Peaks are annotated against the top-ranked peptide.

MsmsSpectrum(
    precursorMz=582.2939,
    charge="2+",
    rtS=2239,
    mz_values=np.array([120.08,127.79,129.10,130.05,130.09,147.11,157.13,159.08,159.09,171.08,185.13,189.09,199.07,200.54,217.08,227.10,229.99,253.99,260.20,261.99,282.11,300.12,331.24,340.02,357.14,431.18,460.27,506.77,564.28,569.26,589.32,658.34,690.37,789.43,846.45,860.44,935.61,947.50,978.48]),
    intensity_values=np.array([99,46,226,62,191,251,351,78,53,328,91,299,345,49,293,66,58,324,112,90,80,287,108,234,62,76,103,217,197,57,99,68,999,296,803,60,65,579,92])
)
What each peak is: 147.11 = y1, 260.20 = y2, 331.24 = y3, 460.27 = y4, 589.32 = y5, 690.37 = y6, 789.43 = y7, 846.45 = y8, 947.50 = y9, 217.08 = b2, 129.10 = y1-H2O, 130.09 = y1-NH3, 199.07 = b2-H2O, 300.12 = b3-H2O, 357.14 = b4-H2O, 189.09 = a2, 157.13 = internal AL-CO, 159.08 = internal TG, 185.13 = internal AL, 431.18 = internal TEEA
What it could be:
1. N[+0.9840]TTGVTEEALK | almost certain
Formula: C48H82N12O21
Matched intensity: 72%
Backbone bonds with an ion: 9 of 10
Protein: Spectrin alpha chain, non-erythrocytic 1 (SPTAN1, Q13813)
Precursor neutral mass: 1162.573 Da
Order taken from the database: N1-T2

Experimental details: In terms of species, the sample is from Homo sapiens. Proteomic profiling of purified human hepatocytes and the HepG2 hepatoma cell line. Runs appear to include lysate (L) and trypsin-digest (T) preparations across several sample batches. Experimental condition: method: Q Exactive, LC-MS/MS. Cleaved with trypsin. Tandem mass spectra were obtained by HCD.